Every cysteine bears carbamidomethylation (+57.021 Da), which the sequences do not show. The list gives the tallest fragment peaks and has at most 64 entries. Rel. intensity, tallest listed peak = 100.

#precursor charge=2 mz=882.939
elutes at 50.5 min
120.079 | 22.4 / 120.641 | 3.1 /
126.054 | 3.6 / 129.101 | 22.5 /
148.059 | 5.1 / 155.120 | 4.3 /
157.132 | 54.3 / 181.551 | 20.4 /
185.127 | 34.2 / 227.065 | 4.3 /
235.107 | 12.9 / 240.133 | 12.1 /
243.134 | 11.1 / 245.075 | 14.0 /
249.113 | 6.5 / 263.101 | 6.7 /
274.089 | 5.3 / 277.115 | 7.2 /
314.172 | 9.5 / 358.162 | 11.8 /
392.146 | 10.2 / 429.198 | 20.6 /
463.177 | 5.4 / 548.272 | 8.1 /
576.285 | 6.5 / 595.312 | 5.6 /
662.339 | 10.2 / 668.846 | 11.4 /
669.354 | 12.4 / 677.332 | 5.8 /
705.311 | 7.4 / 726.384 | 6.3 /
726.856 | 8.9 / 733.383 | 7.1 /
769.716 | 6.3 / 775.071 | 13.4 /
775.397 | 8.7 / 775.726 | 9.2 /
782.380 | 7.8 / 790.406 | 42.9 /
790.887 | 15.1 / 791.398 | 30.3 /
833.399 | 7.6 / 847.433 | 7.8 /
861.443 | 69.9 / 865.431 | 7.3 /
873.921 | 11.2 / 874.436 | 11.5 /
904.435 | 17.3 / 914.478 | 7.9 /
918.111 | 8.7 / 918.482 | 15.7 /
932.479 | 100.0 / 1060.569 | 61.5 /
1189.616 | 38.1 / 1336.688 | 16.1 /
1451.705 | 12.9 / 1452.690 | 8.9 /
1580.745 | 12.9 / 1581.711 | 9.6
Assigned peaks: 932.479: y10+, 861.443: y9+, 1060.569: y11+, 157.132: a2+, 790.406: y8+, 1189.616: y12+, 185.127: b2+, 120.079: Imm-F, 429.198: b4+, 904.435: b8+, 1336.688: y13+, 790.887: y15++, 245.075: internal-ED, 1580.745: y15+, 1451.705: y14+, 235.107: internal-DF-CO, 358.162: internal-LED, 874.436: precursor-NH3++, 668.846: y13++, 873.921: precursor-H2O++, 243.134: internal-LE, 392.146: internal-EDF, 662.339: y6+, 314.172: b3+, 914.478: y10-H2O+, 847.433: y16++, 782.380: y15-NH3++, 833.399: b7+, 705.311: b6+, 733.383: y7+, 263.101: internal-DF, 595.312: y12++, 148.059: y1+, 227.065: internal-ED-H2O
Sequence: ALEDFEKAAGARGLSTE
Confidence: 0.99
Modifications: none
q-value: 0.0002
Observed mass: 1763.863 Da

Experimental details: Source organism: Homo sapiens. Tear proteins reduced (DTT) and alkylated (IAA), passed through 10 kDa filter; filtrate peptides desalted on Strata-X SPE; nanoLC on Ultimate3000 with Orbitrap Eclipse, HCD-product-dependent ETD/EThcD; Byonic search. Experimental condition: material: tear fluid; extract: endogenous peptides (10 kDa filtrate). The peptides were analyzed without enzymatic digestion. Instrument and fragmentation method: Orbitrap Eclipse, HCD.